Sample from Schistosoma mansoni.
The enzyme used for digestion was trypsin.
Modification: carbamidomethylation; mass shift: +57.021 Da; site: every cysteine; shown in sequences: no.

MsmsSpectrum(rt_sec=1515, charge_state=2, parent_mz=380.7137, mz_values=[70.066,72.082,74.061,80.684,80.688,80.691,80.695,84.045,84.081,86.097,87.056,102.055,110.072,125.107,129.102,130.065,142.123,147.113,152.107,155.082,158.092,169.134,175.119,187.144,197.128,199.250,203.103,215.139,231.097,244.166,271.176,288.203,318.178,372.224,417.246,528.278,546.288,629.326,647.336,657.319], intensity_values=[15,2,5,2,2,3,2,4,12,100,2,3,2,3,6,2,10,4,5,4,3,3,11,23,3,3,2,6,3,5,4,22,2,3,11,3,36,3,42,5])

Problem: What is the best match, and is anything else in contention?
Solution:
1. TIDLNGK (confidence 85%)
2. anything else (confidence 15%)

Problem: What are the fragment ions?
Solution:
* 86.097 = L/I immonium
* 546.288 = y5
* 187.144 = a2
* 84.081 = K-NH3 immonium
* 129.102 = y1-H2O
* 215.139 = b2
* 74.061 = a1
* 147.113 = y1
* 528.278 = y5-H2O
* 197.128 = b2-H2O
* 318.178 = y3
* 87.056 = N immonium

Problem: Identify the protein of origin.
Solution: Putative rab15, 13, 10, 1, 35, 5, and (A0A3Q0KV72), residues 49 to 55.